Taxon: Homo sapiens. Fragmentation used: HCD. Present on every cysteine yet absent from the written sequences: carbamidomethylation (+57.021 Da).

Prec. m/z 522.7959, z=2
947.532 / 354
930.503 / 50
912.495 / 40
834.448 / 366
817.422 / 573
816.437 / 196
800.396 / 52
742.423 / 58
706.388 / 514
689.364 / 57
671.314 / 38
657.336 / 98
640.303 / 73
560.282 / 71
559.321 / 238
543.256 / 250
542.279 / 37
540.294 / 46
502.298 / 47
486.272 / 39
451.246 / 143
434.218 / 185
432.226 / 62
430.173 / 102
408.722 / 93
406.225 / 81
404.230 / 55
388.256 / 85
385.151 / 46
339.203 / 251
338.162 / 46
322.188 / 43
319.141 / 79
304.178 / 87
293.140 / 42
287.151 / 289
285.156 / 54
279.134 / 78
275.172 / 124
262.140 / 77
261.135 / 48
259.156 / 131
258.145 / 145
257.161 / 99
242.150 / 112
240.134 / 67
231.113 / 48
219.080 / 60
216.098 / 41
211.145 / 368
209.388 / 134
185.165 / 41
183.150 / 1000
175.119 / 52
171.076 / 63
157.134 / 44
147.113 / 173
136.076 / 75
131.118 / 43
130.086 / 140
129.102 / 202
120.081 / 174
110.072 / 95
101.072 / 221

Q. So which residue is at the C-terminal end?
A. K (lysine).

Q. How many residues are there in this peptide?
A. Number of residues: 9.

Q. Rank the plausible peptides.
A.
- PLQFGNLQK | 0.99

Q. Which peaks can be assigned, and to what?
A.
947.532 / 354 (y(8))
930.503 / 50 (y(8)-NH3)
912.495 / 40 (unassigned)
834.448 / 366 (y(7))
817.422 / 573 (y(7)-NH3)
816.437 / 196 (unassigned)
800.396 / 52 (unassigned)
742.423 / 58 (unassigned)
706.388 / 514 (y(6))
689.364 / 57 (y(6)-NH3)
671.314 / 38 (unassigned)
657.336 / 98 (b(6))
640.303 / 73 (unassigned)
560.282 / 71 (unassigned)
559.321 / 238 (y(5))
543.256 / 250 (unassigned)
542.279 / 37 (unassigned)
540.294 / 46 (unassigned)
502.298 / 47 (y(4))
486.272 / 39 (b(4))
451.246 / 143 (unassigned)
434.218 / 185 (unassigned)
432.226 / 62 (internal-FGNL)
430.173 / 102 (unassigned)
408.722 / 93 (unassigned)
406.225 / 81 (unassigned)
404.230 / 55 (unassigned)
388.256 / 85 (y(3))
385.151 / 46 (unassigned)
339.203 / 251 (b(3))
338.162 / 46 (unassigned)
322.188 / 43 (unassigned)
319.141 / 79 (internal-FGN)
304.178 / 87 (unassigned)
293.140 / 42 (unassigned)
287.151 / 289 (unassigned)
285.156 / 54 (internal-GNL)
279.134 / 78 (unassigned)
275.172 / 124 (y(2))
262.140 / 77 (unassigned)
261.135 / 48 (unassigned)
259.156 / 131 (unassigned)
258.145 / 145 (y(2)-NH3)
257.161 / 99 (y(2)-H2O)
242.150 / 112 (internal-LQ)
240.134 / 67 (unassigned)
231.113 / 48 (unassigned)
219.080 / 60 (unassigned)
216.098 / 41 (unassigned)
211.145 / 368 (b(2))
209.388 / 134 (unassigned)
185.165 / 41 (unassigned)
183.150 / 1000 (a(2))
175.119 / 52 (unassigned)
171.076 / 63 (unassigned)
157.134 / 44 (unassigned)
147.113 / 173 (y(1))
136.076 / 75 (unassigned)
131.118 / 43 (unassigned)
130.086 / 140 (y(1)-NH3)
129.102 / 202 (y(1)-H2O)
120.081 / 174 (imm. F)
110.072 / 95 (unassigned)
101.072 / 221 (imm. Q)

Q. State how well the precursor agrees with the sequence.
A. The error is +0.8 ppm relative to the theoretical m/z of 522.7955.

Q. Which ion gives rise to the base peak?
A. m/z 183.150 is identified as a(2), representing the first 2 residues (PL), charge 1+, minus CO.

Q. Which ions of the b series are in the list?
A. b2, b3, b4 and b6.